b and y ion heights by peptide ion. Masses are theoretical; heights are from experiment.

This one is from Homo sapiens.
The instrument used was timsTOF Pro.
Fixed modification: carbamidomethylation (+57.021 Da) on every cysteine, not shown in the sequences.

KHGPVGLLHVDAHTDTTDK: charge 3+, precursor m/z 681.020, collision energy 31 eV
266.161;42.3 "b2"
464.235;38.7 "y4"
470.280;88.7 "b9^2+"
519.814;77.4 "b10^2+"
551.754;32.7 "y10^2+"
579.262;34.5 "y5"
620.284;51.2 "y11^2+"
676.826;66.1 "y12^2+"
680.310;44.7 "y6"
681.375;57.7 "b13^2+"
689.409;77.4 "b7"
802.493;35.7 "b8"
811.413;54.8 "y15^2+"
817.369;31.0 "y7"
859.939;54.2 "y16^2+"
888.406;19.0 "y8"
888.450;7.1 "y17^2+"
890.460;100.0 "b17^2+"
956.979;70.2 "y18^2+"
1003.433;69.0 "y9"
1102.501;39.3 "y10"
1239.560;23.8 "y11"

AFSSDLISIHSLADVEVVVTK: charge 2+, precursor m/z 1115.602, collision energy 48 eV
347.229;68.0 "y3"
446.297;100.0 "y4"
621.288;71.9 "b6"
674.408;77.8 "y6"
734.372;32.7 "b7"
821.404;14.4 "b8"
888.504;39.9 "y8"
959.541;27.4 "y9"
1072.625;35.3 "y10"
1158.579;25.5 "b11"
1159.657;30.1 "y11"
1296.716;15.0 "y12"
1496.832;5.9 "y14"

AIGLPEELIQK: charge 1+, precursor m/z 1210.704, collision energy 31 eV
581.329;100.0 "b6"
710.372;31.3 "b7"
823.456;57.8 "b8"
856.477;50.6 "y7"
969.562;62.6 "y8"
1064.599;75.9 "b10"

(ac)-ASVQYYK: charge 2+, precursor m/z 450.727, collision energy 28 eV
310.176;52.6 "y2"
428.214;29.2 "b4"
473.239;38.5 "y3"
601.298;100.0 "y4"
787.398;39.3 "y6"

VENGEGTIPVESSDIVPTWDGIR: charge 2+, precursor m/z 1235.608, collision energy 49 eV
460.251;59.6 "y4"
529.225;100.0 "b5"
586.247;59.6 "b6"
646.331;41.1 "y5"
687.294;33.6 "b7"
800.378;53.4 "b8"
844.431;72.6 "y7"
943.500;58.9 "y8"
1125.542;13.7 "b11"
1474.717;67.1 "y13"
1670.838;57.5 "y15"